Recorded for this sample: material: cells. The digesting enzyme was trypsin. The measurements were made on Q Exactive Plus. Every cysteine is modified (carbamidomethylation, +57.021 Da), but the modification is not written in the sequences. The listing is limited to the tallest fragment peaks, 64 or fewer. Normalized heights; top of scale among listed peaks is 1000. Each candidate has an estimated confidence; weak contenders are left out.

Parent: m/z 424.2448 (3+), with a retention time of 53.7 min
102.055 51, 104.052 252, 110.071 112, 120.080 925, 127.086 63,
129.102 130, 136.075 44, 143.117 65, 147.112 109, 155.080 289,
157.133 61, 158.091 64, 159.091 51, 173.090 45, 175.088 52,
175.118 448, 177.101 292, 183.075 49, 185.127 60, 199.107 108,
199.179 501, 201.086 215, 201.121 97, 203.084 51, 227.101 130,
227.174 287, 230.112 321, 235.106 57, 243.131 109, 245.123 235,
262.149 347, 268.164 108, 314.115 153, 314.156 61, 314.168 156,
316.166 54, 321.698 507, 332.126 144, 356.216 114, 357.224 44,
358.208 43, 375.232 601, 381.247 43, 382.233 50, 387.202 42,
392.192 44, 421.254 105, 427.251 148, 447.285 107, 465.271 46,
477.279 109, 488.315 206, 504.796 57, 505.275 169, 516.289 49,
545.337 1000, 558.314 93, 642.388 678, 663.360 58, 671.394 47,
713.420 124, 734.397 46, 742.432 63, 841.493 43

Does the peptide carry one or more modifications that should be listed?
None to report.

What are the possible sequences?
LLEAMAPGIISR, firm

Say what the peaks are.
y1 (175.118), y2 (262.149), y3 (375.232), y4 (488.315), y5 (545.337), y6 (642.388), y6²⁺ (321.698), y7 (713.420), b2 (227.174), b3 (356.216), b4 (427.251), y1-NH3 (158.091), y2-NH3 (245.123), y3-H2O (357.224), y3-NH3 (358.208), a2 (199.179), int. PG-CO (127.086), int. PG (155.080), int. EA-CO (173.090), int. AM-CO (175.088), int. EA-H2O (183.075), int. EA (201.086), int. IS (201.121), int. AM (203.084), int. LE (243.131), int. PGI (268.164), int. EAM-H2O (314.115), int. LEA (314.168), int. EAM (332.126), int. PGII (381.247), imm. E (102.055), imm. M (104.052)
Looks chimeric with: GFPEVALHFVR, 3+, precursor 424.57. Ions: y3 (421.254), y4 (558.314), y5 (671.394), y6 (742.432), y7 (841.493)